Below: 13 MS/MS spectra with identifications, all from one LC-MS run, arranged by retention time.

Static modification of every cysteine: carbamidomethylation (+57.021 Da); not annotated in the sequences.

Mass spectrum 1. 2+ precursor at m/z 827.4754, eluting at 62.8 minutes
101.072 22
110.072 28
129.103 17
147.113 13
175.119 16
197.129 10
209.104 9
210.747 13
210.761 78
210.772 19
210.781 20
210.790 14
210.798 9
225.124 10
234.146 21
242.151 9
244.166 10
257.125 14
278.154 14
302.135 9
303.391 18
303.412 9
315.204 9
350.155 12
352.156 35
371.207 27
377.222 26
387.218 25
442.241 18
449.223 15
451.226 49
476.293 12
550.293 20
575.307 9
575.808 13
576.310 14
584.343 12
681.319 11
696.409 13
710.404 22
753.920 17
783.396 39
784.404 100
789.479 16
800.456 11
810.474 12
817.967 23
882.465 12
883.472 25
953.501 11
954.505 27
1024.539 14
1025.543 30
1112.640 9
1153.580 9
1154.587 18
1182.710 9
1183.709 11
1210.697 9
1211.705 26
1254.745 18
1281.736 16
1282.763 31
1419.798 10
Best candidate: VMRPGKDITLVAHSK as its M+2 isotope, probability 90%
Modified residues: none; Intensity explained: 20%
Peaks accounted for: y1 (147.113), y2 (234.146), y3 (371.207), y4 (442.241), b3 (387.218), b11 (1210.697), b12 (1281.736), y1-H2O (129.103), a11 (1182.710), p-NH3++ (817.967), imm(H) (110.072), a11 M+1 (1183.709), b11 M+1 (1211.705)

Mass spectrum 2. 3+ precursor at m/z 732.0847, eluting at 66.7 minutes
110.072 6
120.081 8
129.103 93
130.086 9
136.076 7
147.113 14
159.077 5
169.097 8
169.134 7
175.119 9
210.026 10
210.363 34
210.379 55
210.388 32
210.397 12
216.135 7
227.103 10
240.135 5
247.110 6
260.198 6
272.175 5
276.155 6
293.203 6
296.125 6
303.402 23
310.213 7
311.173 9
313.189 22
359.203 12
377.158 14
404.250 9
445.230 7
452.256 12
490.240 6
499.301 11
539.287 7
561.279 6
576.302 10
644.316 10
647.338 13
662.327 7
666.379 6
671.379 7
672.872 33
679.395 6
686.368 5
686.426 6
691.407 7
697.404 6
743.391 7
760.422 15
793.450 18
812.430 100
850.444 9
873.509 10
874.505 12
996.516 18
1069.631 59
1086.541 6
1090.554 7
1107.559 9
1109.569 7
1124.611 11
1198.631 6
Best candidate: LRGATPTDPSKPVLLAGDKEK as its M+1 isotope, probability 99%
Modified residues: none; Intensity explained: 48%
Peaks accounted for: y1 (147.113), y2 (276.155), y3 (404.250), y5 (576.302), y6 (647.338), y7 (760.422), y8 (873.509), y10 (1069.631), y13++ (691.407), b5 (499.301), b7 (697.404), b8 (812.430), b10 (996.516), b11 (1124.611), y1-H2O (129.103), y1-NH3 (130.086), y7-NH3 (743.391), b7-H2O (679.395), internal PVL (310.213), internal PSK (313.189), y8 M+1 (874.505)

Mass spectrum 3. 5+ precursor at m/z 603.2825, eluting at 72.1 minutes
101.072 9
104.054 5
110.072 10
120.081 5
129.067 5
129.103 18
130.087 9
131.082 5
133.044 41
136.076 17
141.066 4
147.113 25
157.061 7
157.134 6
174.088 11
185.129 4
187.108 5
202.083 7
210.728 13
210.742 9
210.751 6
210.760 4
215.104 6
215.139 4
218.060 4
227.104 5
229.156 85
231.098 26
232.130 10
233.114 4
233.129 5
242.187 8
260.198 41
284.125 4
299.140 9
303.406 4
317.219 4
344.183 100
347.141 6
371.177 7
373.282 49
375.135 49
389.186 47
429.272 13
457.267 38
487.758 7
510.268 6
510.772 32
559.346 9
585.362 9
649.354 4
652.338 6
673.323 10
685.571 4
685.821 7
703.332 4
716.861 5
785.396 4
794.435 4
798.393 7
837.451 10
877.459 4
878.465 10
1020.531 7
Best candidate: NSAGMDEHGKPYQYEITDHGYGKDAVK as its M+2 isotope, probability 90%
Modified residues: none; Intensity explained: 48%
Peaks accounted for: y1 (147.113), y3 (317.219), y8 (837.451), y9++ (487.758), y12++ (652.338), y13++ (716.861), y14++ (798.393), b2 (202.083), y1-H2O (129.103), y1-NH3 (130.087), y2-NH3 (229.156), a2 (174.088), internal EIT (344.183), internal SAGM (347.141), internal AGMD (375.135), internal PYQ (389.186), imm(Q) (101.072), imm(M) (104.054), imm(H) (110.072), imm(Y) (136.076)

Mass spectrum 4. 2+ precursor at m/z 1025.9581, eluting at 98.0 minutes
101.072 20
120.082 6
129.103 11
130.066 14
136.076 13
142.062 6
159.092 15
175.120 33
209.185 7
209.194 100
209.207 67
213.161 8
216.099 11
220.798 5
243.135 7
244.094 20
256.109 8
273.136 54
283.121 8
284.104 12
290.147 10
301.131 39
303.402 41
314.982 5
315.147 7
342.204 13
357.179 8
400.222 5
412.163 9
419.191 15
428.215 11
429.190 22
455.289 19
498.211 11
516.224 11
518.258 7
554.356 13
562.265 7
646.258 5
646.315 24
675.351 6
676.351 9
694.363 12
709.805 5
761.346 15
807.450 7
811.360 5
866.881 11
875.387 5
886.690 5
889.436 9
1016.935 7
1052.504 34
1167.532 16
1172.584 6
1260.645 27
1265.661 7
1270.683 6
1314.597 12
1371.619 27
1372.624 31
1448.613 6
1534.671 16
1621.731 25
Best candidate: NWQSYGFDYKDQVEDR as its M+1 isotope, probability 99%
Modified residues: none; Intensity explained: 56%
Peaks accounted for: y1 (175.120), y2 (290.147), y3 (419.191), y4 (518.258), y5 (646.315), y6 (761.346), y7 (889.436), y8 (1052.504), y9 (1167.532), y10 (1314.597), y11 (1371.619), y12 (1534.671), y13 (1621.731), y13++ (811.360), y14++ (875.387), b2 (301.131), b3 (429.190), b4 (516.224), y14-NH3++ (866.881), b2-H2O (283.121), b2-NH3 (284.104), b3-NH3 (412.163), b4-H2O (498.211), a2 (273.136), p-NH3++ (1016.935), internal QS (216.099), internal DQ (244.094), internal WQ (315.147), internal QVE (357.179), imm(Q) (101.072), imm(F) (120.082), imm(Y) (136.076), imm(W) (159.092), y11 M+1 (1372.624)

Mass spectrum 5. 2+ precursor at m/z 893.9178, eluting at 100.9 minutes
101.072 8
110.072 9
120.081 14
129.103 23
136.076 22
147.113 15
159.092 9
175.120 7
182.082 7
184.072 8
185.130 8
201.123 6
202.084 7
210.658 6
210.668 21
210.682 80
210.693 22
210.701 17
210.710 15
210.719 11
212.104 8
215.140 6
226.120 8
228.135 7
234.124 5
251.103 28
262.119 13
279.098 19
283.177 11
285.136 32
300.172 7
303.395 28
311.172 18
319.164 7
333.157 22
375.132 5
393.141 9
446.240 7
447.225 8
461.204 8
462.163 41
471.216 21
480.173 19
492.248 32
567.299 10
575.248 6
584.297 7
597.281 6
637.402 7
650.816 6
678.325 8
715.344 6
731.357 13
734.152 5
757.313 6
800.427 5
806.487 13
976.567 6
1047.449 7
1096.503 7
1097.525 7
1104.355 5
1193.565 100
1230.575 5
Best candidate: DYNSLPGENTQFCIK as its M+1 isotope, probability 99%
Modified residues: only the fixed ones; Intensity explained: 37%
Peaks accounted for: y1 (147.113), y4 (567.299), y9 (1096.503), y10 (1193.565), y10++ (597.281), b2 (279.098), b3 (393.141), b4 (480.173), y1-H2O (129.103), y5-NH3 (678.325), b3-H2O (375.132), b4-H2O (462.163), b5-H2O (575.248), a2 (251.103), imm(Q) (101.072), imm(F) (120.081), imm(Y) (136.076)

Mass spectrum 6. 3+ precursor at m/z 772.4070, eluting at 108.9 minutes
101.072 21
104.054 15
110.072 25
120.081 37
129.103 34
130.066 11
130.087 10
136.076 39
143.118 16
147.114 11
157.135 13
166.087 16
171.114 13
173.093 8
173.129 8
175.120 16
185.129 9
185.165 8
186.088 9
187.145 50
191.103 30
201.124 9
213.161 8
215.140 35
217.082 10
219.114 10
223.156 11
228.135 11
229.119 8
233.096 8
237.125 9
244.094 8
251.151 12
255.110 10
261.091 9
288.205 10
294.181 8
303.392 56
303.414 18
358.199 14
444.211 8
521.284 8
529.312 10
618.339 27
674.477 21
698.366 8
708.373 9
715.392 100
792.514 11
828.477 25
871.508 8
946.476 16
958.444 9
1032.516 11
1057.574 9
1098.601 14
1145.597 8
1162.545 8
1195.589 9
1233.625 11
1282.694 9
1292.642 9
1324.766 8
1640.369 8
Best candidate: TILNESDKMPGSGGVLPPGAAFR as its M+1 isotope, probability 90%
Modified residues: none; Intensity explained: 35%
Peaks accounted for: y1 (175.120), y5 (521.284), y6 (618.339), y7 (715.392), y7++ (358.199), y8 (828.477), y14 (1282.694), b2 (215.140), b9 (1032.516), y7-NH3 (698.366), a2 (187.145), internal LNES (444.211), imm(M) (104.054), imm(F) (120.081)

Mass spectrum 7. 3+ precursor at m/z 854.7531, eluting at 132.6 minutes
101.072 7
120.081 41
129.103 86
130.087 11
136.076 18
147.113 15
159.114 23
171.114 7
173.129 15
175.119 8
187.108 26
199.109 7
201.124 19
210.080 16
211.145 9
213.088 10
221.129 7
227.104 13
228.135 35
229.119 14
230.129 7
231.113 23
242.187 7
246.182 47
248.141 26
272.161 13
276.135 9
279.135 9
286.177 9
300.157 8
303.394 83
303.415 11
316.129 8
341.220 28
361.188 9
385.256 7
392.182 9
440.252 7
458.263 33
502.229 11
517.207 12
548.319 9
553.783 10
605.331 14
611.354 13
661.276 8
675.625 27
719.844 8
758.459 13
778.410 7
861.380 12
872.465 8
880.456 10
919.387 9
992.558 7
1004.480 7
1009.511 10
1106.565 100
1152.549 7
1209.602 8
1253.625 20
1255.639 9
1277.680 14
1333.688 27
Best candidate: QFGSDGKTDMLKFPEFQFPDVK as its M+1 isotope, probability 90%
Modified residues: none; Intensity explained: 44%
Peaks accounted for: y1 (147.113), y2 (246.182), y4 (458.263), y5 (605.331), y7 (880.456), y8 (1009.511), y9 (1106.565), y9++ (553.783), y10 (1253.625), b2 (276.135), y1-H2O (129.103), y1-NH3 (130.087), y4-H2O (440.252), b3-NH3 (316.129), b5-H2O (517.207), b9-NH3 (919.387), b13-NH3++ (719.844), a1 (101.072), a2 (248.141), internal PEFQ (502.229), imm(F) (120.081)

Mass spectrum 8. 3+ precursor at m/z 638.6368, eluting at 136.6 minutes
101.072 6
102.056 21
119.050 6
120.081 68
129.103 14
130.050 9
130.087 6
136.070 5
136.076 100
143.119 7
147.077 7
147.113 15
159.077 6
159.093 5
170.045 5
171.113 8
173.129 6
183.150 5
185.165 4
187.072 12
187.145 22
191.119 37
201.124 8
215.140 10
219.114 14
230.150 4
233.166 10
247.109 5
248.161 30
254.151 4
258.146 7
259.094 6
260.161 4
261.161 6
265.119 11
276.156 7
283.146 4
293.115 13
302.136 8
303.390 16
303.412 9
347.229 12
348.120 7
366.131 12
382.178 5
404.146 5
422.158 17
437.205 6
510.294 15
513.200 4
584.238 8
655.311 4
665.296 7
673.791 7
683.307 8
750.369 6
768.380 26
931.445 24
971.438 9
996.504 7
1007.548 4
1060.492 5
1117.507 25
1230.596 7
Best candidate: AFYSDVLGEYEEYVTK as its M+1 isotope, probability 99%
Modified residues: none; Intensity explained: 76%
Peaks accounted for: y1 (147.113), y2 (248.161), y3 (347.229), y4 (510.294), y6 (768.380), y7 (931.445), y8 (1060.492), y9 (1117.507), y10 (1230.596), b2 (219.114), b3 (382.178), b5 (584.238), b6 (683.307), y1-H2O (129.103), y1-NH3 (130.087), y2-H2O (230.150), y6-H2O (750.369), b6-H2O (665.296), a2 (191.119), a6 (655.311), internal LG-CO (143.119), internal GE-CO (159.077), internal LG (171.113), internal VT-CO (173.129), internal GE (187.072), internal VT (201.124), internal EE (259.094), internal EY-CO (265.119), internal EY (293.115), internal SDV (302.136), internal YSD-H2O (348.120), internal YSD (366.131), internal EYE-H2O (404.146), internal EYE (422.158), internal FYSD (513.200), imm(E) (102.056), imm(F) (120.081), imm(Y) (136.076)

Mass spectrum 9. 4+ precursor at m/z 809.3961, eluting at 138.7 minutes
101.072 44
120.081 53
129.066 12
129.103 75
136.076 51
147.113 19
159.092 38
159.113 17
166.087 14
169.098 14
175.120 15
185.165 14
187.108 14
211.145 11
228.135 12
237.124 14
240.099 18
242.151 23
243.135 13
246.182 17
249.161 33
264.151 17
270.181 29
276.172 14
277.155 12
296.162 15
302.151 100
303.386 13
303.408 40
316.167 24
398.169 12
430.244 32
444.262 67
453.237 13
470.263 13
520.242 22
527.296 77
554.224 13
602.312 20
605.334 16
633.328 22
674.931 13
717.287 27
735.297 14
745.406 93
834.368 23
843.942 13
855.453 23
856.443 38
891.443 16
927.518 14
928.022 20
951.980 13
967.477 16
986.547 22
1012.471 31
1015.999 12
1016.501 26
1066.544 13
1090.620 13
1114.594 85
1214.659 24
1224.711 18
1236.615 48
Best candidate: NPDASSYVQQLESEWEGAKPFTELPGPTR as its M+1 isotope, probability 90%
Modified residues: none; Intensity explained: 36%
Peaks accounted for: y1 (175.120), y2 (276.172), y4 (430.244), y5 (527.296), y5++ (264.151), y10 (1114.594), y18++ (1015.999), b4 (398.169), b7 (735.297), b8 (834.368), b6-H2O (554.224), b7-H2O (717.287), internal AKPF (444.262), imm(Q) (101.072), imm(F) (120.081), imm(Y) (136.076), imm(W) (159.092), y18++ M+1 (1016.501)

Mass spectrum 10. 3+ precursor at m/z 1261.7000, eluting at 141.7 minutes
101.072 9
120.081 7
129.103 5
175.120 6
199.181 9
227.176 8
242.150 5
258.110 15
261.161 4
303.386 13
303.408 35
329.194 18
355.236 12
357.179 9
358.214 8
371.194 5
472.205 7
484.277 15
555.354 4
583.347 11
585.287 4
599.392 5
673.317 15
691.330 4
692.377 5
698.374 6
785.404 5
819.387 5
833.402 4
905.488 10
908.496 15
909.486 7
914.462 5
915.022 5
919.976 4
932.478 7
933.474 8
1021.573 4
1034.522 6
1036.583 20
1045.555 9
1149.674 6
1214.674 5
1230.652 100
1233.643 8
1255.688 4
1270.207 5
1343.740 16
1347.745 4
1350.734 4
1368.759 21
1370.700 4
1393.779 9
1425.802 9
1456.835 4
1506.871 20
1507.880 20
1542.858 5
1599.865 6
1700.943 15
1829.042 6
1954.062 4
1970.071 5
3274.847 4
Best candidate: LLQEVDSFIPTPVRELDKPFLLPVENVYSIPGR as its M+2 isotope, probability 99%
Modified residues: none; Intensity explained: 60%
Peaks accounted for: y1 (175.120), y3 (329.194), y6 (692.377), y8 (905.488), y9 (1034.522), y11 (1230.652), y12 (1343.740), y13 (1456.835), y15 (1700.943), y16 (1829.042), y16++ (915.022), y24++ (1368.759), y28++ (1599.865), b2 (227.176), b3 (355.236), b4 (484.277), b5 (583.347), b6 (698.374), b7 (785.404), b8 (932.478), b9 (1045.555), b8-H2O (914.462), a2 (199.181), a5 (555.354), internal LQ (242.150), internal QE (258.110), internal FI (261.161), internal QEV (357.179), internal FIP (358.214), internal LQE (371.194), internal QEVD (472.205), imm(Q) (101.072), imm(F) (120.081), b8 M+1 (933.474)

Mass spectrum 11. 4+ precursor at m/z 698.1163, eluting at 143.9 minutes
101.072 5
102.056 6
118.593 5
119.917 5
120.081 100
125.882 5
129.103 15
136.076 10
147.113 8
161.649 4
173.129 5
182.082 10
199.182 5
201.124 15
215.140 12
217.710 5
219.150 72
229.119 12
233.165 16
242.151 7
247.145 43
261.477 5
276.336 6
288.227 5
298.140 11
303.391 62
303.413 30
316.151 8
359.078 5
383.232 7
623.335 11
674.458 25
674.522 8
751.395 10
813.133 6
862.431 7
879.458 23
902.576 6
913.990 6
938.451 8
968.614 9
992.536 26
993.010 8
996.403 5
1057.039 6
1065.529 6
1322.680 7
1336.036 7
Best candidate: VFIDSLESAFDKICAVIQQSSSSKK as its M+2 isotope, probability 90%
Modified residues: only the fixed ones; Intensity explained: 58%
Peaks accounted for: y1 (147.113), y6 (623.335), y7 (751.395), y8 (879.458), y9 (992.536), y12 (1322.680), y19++ (1057.039), b2 (247.145), y1-H2O (129.103), y8-NH3 (862.431), a2 (219.150), internal SL-CO (173.129), internal SL (201.124), internal ID (229.119), internal IQ (242.151), internal IDS-H2O (298.140), internal IDS (316.151), imm(Q) (101.072), imm(E) (102.056), imm(F) (120.081)

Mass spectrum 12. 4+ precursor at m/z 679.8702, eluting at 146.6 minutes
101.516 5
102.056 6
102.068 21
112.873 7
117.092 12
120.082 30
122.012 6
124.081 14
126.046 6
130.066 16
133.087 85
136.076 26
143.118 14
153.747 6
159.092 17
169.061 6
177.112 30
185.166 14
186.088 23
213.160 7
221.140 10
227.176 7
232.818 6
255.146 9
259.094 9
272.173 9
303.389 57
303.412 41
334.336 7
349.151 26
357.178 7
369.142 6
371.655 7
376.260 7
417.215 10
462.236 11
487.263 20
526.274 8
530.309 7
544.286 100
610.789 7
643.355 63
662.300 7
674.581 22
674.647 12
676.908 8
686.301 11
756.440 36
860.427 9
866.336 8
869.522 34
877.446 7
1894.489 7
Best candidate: ANYLLNSTIAGLEEADAVLLVGTNPR as its M+2 isotope, probability 90%
Modified residues: none; Intensity explained: 45%
Peaks accounted for: y2 (272.173), y4 (487.263), y5 (544.286), y6 (643.355), y7 (756.440), y8 (869.522), b2 (186.088), b3 (349.151), b4 (462.236), b8 (877.446), y2-NH3 (255.146), y5-H2O (526.274), b2-NH3 (169.061), internal VL-CO (185.166), internal VL (213.160), internal LL (227.176), internal EE (259.094), internal ADAV (357.178), imm(E) (102.056), imm(Y) (136.076)

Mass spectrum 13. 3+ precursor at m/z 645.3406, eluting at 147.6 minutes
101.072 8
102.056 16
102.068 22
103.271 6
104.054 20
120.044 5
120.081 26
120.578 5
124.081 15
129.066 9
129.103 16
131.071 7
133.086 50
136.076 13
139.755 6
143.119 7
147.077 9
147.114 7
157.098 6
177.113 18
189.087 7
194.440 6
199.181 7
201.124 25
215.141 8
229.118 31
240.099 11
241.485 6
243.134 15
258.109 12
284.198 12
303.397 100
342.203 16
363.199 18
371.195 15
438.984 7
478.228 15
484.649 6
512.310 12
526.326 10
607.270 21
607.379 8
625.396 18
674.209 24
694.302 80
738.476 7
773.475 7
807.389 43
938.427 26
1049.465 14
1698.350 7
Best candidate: VELLGILEQMLSEDTSR as its M+1 isotope, probability 99%
Modified residues: none; Intensity explained: 53%
Peaks accounted for: y3 (363.199), y4 (478.228), y5 (607.270), y6 (694.302), y7 (807.389), y8 (938.427), b2 (229.118), b3 (342.203), b5 (512.310), b6 (625.396), b7 (738.476), y9-NH3 (1049.465), b6-H2O (607.379), a2 (201.124), internal TS (189.087), internal EL-CO (215.141), internal EQ-H2O (240.099), internal EL (243.134), internal EQ (258.109), internal LLG (284.198), internal LEQ (371.195), imm(Q) (101.072), imm(E) (102.056), imm(M) (104.054)

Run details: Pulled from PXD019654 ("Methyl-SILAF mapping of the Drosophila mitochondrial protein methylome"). Organism: Drosophila melanogaster. The proteins underwent trypsin digestion. MS2 fragmentation method: HCD.